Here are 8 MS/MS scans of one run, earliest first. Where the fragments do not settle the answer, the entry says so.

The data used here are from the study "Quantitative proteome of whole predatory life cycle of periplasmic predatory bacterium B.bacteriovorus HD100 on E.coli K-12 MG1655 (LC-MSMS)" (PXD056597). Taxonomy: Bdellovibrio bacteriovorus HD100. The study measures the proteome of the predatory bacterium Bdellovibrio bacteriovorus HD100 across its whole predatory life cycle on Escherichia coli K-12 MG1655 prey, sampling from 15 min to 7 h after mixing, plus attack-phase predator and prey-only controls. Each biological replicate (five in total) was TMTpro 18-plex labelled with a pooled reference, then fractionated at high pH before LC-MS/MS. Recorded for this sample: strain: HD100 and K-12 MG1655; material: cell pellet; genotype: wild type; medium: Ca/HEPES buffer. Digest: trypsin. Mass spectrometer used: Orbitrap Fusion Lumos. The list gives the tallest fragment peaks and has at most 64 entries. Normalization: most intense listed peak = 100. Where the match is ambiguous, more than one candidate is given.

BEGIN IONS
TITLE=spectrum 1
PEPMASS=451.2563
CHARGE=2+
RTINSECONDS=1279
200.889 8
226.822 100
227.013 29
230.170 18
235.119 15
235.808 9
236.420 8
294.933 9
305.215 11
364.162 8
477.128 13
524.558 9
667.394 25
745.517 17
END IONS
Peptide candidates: unknown
Observed mass: 900.498 Da

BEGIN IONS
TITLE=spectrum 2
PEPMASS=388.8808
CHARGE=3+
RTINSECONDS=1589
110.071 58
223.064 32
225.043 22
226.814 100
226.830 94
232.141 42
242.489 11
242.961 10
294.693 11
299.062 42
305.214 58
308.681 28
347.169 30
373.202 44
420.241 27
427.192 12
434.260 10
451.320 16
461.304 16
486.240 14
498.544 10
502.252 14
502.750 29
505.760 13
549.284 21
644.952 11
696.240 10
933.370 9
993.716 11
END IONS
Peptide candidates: {"[TMTpro]-DELRDGR": "moderate, 75%"}
Observed mass: 1163.621 Da
Peak identities: {"232.141": "y2", "305.214": "intact tag", "308.681": "y5^2", "347.169": "y3", "373.202": "y6^2", "420.241": "b1", "486.240": "y4-NH3", "549.284": "b2"}

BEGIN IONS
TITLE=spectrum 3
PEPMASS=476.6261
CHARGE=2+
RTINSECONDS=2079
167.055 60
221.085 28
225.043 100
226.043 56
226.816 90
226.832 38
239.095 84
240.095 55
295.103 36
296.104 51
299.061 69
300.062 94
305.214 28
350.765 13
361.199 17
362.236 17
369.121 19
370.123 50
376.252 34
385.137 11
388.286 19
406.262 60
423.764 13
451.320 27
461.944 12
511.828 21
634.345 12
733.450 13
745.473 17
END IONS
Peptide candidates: no reliable match
Observed mass: 951.238 Da

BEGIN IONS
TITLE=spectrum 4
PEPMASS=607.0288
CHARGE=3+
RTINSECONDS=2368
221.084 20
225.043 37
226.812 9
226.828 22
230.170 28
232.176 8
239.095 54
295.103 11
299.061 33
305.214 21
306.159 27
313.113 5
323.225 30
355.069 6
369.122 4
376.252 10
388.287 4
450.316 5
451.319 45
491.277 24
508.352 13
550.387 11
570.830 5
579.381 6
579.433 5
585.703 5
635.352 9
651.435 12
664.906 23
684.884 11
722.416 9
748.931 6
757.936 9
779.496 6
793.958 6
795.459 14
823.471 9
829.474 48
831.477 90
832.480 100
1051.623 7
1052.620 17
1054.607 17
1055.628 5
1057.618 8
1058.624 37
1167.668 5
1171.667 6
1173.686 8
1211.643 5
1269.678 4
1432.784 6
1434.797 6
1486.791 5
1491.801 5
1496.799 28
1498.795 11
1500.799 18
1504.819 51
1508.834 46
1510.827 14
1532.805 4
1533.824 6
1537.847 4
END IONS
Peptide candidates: none found
Observed mass: 1818.065 Da

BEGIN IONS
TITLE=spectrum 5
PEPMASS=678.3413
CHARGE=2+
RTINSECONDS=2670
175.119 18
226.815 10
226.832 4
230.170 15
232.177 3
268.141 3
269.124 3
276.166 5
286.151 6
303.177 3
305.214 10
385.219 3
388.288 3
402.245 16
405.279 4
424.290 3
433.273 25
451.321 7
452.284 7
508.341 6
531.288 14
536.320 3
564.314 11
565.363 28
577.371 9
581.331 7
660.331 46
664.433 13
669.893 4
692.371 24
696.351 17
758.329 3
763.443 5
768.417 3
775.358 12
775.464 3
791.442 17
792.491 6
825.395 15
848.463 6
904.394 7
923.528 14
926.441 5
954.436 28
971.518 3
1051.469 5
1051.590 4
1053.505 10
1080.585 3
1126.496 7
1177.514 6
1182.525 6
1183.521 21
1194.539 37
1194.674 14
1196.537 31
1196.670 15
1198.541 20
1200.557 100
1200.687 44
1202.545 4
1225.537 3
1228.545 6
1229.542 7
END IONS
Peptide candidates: unidentified
Observed mass: 1354.668 Da
Some peaks fit a peptide that may have been co-isolated: [TMTpro]-QMQVGGK[TMTpro], charge 2, m/z 678.40; its peaks: y1 451.321, y2 508.341, b2 564.314, y3 565.363, y4 664.433, b3 692.371, b4 791.442, y5 792.491, b5 848.463, y6 923.528

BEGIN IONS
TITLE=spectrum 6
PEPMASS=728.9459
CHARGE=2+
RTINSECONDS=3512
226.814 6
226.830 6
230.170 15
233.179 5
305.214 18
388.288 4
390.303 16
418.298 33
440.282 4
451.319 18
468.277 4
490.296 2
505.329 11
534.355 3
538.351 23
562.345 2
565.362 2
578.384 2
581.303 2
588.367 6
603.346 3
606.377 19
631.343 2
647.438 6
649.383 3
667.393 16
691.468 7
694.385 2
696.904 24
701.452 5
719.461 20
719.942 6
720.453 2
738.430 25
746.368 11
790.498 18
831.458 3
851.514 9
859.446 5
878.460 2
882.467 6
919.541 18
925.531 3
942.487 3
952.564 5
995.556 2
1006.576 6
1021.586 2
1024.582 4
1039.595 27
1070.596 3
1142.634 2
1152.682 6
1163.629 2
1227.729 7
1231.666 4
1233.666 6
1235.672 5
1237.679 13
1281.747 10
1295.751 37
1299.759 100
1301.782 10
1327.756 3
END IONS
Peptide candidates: {"[TMTpro]-LIASTESK[TMTpro]": "low, 40%"}
Observed mass: 1455.877 Da
Peak identities: {"305.214": "intact tag", "390.303": "a1", "418.298": "b1", "451.319": "y1", "538.351": "y2", "649.383": "y3-H2O", "667.393": "y3", "719.942": "precursor-H2O^2", "790.498": "b5", "919.541": "b6", "1006.576": "b7", "1021.586": "y7-H2O", "1039.595": "y7"}

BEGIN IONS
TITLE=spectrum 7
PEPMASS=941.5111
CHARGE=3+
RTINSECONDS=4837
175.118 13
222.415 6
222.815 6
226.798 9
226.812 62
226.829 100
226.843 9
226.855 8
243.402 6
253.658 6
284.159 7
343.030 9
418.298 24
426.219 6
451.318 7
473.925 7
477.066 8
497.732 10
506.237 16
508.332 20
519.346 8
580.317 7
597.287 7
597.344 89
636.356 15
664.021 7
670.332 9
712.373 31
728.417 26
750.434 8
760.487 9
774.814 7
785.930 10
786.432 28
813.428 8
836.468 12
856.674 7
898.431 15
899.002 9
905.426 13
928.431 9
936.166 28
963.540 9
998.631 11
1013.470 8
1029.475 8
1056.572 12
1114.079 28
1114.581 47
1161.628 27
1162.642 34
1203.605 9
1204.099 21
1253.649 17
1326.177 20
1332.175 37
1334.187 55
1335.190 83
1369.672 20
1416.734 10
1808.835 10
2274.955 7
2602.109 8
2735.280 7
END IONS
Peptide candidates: no reliable match
Observed mass: 2821.511 Da
Some peaks fit a peptide that may have been co-isolated: [TMTpro]-YSDNGSTLSAVNFPEVSLPLHGGR, charge 3, m/z 941.15; its peaks: y1 175.118, y4 426.219, y6 636.356, y8 836.468, b6 928.431, b7 1029.475

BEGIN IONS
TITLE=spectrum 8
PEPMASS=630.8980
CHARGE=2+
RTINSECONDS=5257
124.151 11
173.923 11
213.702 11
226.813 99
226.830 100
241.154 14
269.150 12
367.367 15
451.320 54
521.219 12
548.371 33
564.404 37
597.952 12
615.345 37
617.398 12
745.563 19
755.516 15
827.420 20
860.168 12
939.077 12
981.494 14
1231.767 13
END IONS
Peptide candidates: no confident match
Observed mass: 1259.781 Da